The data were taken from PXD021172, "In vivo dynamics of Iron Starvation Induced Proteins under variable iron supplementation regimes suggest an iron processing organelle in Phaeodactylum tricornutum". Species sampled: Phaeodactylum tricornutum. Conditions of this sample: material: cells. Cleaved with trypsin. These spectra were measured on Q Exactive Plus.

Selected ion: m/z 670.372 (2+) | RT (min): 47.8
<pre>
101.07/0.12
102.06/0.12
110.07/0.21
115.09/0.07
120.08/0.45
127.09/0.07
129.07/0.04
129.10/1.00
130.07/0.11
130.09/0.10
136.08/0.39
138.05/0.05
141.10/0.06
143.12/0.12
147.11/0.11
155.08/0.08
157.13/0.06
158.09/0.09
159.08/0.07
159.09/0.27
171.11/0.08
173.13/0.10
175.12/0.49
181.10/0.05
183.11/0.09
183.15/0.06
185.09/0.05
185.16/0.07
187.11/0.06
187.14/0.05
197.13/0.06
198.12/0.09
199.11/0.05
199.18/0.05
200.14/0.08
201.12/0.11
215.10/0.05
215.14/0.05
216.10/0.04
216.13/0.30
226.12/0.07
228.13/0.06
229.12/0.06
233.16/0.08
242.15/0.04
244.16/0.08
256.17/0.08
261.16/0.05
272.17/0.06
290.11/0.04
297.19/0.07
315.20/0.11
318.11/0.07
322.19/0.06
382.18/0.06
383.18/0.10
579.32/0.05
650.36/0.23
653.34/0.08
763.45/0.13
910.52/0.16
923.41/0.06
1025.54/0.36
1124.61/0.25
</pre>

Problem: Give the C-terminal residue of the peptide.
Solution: R = arginine.

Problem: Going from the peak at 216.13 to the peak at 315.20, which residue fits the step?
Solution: Difference 99.07, in line with valine (V) (residue mass 99.07).

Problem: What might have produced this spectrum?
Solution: SKVDFIAASFVR, probability 99%

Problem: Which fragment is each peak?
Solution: 175.12 -> y1 | 120.08 -> F immonium | 1025.54 -> y9 | 216.13 -> b2 | 1124.61 -> y10 | 650.36 -> y6 | 910.52 -> y8 | 763.45 -> y7 | 315.20 -> b3 | 158.09 -> y1-NH3 | 198.12 -> b2-H2O | 256.17 -> internal-IAA | 297.19 -> b3-H2O | 579.32 -> y5 | 199.11 -> b2-NH3